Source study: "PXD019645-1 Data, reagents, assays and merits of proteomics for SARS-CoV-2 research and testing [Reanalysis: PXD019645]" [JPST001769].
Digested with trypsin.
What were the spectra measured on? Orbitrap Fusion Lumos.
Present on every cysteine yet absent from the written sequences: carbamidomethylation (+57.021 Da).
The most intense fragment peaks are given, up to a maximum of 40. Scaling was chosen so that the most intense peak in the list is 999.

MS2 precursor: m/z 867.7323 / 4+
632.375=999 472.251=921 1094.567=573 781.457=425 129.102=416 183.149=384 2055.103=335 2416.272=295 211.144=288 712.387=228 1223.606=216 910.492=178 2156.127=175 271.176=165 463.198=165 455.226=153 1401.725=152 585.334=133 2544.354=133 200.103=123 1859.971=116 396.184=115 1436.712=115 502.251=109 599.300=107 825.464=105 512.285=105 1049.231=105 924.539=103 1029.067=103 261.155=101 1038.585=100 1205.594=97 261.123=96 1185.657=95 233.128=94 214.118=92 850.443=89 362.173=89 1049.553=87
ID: LPITGTEIVKPYTPVSGSLLSEFKEPVLPNNK (prob. 0.90)
Modified residues: none; Calculated mass: 3466.8963 Da; Cleavages seen: 15 of 31; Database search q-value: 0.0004; Order not shown by the fragments: L1-P2, I3-E7, P11-Y12, P14-L20, S21-E22, P26-V27, P29-N30, N31-K32
Marked peaks:
632.375=999(?) 472.251=921(y4) 1094.567=573(?) 781.457=425(y7) 129.102=416(y1-H2O) 183.149=384(a2) 2055.103=335(y19) 2416.272=295(y22) 211.144=288(b2) 712.387=228(b7) 1223.606=216(?) 910.492=178(y8) 2156.127=175(y20) 271.176=165(?) 463.198=165(?) 455.226=153(y4-NH3) 1401.725=152(y12) 585.334=133(y5) 2544.354=133(y23) 200.103=123(?) 1859.971=116(?) 396.184=115(?) 1436.712=115(?) 502.251=109(?) 599.300=107(int PITGTE) 825.464=105(b8) 512.285=105(?) 1049.231=105(?) 924.539=103(b9) 1029.067=103(?) 261.155=101(y2) 1038.585=100(y9) 1205.594=97(?) 261.123=96(int PY) 1185.657=95(y10) 233.128=94(int PY-CO) 214.118=92(?) 850.443=89(?) 362.173=89(int PYT) 1049.553=87(?)